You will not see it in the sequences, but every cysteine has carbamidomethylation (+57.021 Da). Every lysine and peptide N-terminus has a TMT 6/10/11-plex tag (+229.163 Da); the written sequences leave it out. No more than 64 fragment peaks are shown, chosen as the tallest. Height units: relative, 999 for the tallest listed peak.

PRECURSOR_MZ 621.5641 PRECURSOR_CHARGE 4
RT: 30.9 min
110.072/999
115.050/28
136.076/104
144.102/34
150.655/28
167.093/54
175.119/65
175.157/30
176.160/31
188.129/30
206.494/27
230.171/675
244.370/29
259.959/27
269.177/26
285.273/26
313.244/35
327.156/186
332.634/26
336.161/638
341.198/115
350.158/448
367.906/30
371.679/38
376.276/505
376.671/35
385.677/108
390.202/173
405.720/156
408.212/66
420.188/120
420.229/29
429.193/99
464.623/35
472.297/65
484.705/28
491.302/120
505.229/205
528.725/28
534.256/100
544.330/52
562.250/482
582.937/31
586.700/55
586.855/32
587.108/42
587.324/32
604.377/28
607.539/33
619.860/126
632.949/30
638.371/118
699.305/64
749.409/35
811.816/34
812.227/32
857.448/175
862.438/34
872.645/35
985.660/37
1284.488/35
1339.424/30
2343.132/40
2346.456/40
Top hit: CN[+0.9840]GHASECVKNEFDK
How sure: 99%
PTMs: deamidation on N2
Elemental formula: C96[13C]12H170N25[15N]3O34S2
Precursor error: +3.4 ppm
Matched intensity: 64%
Backbone bonds with an ion: 11 of 14
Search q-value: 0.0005
Protein: Laminin subunit gamma-1 (Lamc1, P02468)
Protein positions: 286-300
Organism: Mus musculus
Neutral mass: 2482.227 Da
Peak labels:
* 110.072 = imm. H
* 230.171 = tag ion
* 376.276 = y_1
* 562.250 = b_3
* 350.158 = b_4 2+
* 505.229 = b_2
* 857.448 = y_10 2+
* 390.202 = b_1
* 619.860 = y_6 2+
* 420.188 = b_6-H2O 2+
* 491.302 = y_2
* 638.371 = y_3
* 385.677 = b_5 2+
* 534.256 = a_3
* 429.193 = b_6 2+
* 699.305 = b_4
* 376.671 = b_5-H2O 2+
* 749.409 = y_8 2+
* 484.705 = b_7-H2O 2+

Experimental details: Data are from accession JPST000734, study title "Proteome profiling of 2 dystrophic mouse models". The material is from Mus musculus. Cleaved with trypsin. The fragmentation method was HCD, and the measurements were made on Q Exactive.